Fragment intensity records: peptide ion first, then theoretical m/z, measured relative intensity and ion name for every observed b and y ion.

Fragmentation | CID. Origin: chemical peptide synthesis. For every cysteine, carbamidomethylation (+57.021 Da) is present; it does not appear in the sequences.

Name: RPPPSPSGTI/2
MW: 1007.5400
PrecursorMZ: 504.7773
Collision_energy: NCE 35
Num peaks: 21
233.150 4 y2
254.161 39 b2
268.153 1 b5++
290.171 2 y3
316.679 1 b6++
351.214 2 b3
360.195 1 b7++
377.203 1 y4
388.706 2 b8++
439.230 100 b9++
448.267 4 b4
474.256 29 y5
535.299 31 b5
561.288 1 y6
632.352 1 b6
658.341 2 y7
719.383 10 b7
755.393 35 y8
776.405 11 b8
852.446 1 y9
877.453 20 b9

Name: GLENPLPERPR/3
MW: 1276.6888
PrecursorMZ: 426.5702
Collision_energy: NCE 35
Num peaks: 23
171.113 10 b2
175.119 1 y1
214.640 1 y3++
272.172 1 y2
279.161 1 y4++
300.155 3 b3
327.688 10 y5++
384.230 1 y6++
414.198 4 b4
428.273 1 y3
432.756 10 y7++
489.778 37 y8++
503.769 1 b9++
511.251 1 b5
552.296 1 b10++
554.299 100 y9++
557.315 1 y4
610.841 1 y10++
624.335 1 b6
654.368 2 y5
721.388 1 b7
767.452 1 y6
850.430 1 b8

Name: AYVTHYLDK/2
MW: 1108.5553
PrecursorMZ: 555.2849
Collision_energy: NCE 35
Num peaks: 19
235.108 35 b2
262.140 12 y2
334.176 9 b3
338.177 5 y5++
368.177 1 b6++
375.224 12 y3
388.701 5 y6++
435.224 8 b4
438.235 47 y7++
519.766 37 y8++
538.287 40 y4
572.283 8 b5
675.346 30 y5
735.346 14 b6
776.394 100 y6
848.430 29 b7
875.462 84 y7
963.457 33 b8
1038.526 1 y8